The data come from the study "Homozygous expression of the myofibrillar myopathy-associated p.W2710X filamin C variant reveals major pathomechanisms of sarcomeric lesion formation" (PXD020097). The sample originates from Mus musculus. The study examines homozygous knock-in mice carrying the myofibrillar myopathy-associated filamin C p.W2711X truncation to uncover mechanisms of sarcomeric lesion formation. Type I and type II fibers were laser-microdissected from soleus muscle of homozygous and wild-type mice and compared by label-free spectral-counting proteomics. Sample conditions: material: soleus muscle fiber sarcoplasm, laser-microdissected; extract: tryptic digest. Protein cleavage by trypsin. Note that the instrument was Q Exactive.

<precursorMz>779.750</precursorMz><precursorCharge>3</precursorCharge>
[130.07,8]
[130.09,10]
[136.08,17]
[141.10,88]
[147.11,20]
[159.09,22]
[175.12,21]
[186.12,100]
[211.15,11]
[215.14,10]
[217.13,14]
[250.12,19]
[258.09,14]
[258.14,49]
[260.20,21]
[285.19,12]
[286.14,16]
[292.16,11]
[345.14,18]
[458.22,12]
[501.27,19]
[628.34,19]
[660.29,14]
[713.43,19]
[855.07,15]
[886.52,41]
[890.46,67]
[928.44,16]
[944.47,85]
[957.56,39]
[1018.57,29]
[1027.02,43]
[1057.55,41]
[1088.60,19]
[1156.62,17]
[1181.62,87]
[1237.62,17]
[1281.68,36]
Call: (cam)-KVTDQISDIVYKDDLTWLK
Match confidence: 45%
Could also be: K(cam)VTDQISDIVYKDDLTWLK, probability 45%
Source protein: Nebulin (Neb, A0A571BF58)
Organism: Mus musculus
Measured neutral mass: 2336.228 Da
Interpreted peaks under the best match: {"y1": 147.11, "y2": 260.20, "y7": 890.46, "y8": 1018.57, "y9": 1181.62, "y17++": 1027.02, "b1": 186.12, "b2": 285.19, "b4": 501.27, "b8": 944.47, "b9": 1057.55, "b10": 1156.62, "y1-NH3": 130.09, "int. LT": 215.14, "int. YK": 292.16, "int. TDQ": 345.14, "int. TDQI": 458.22, "imm Y": 136.08, "imm W": 159.09}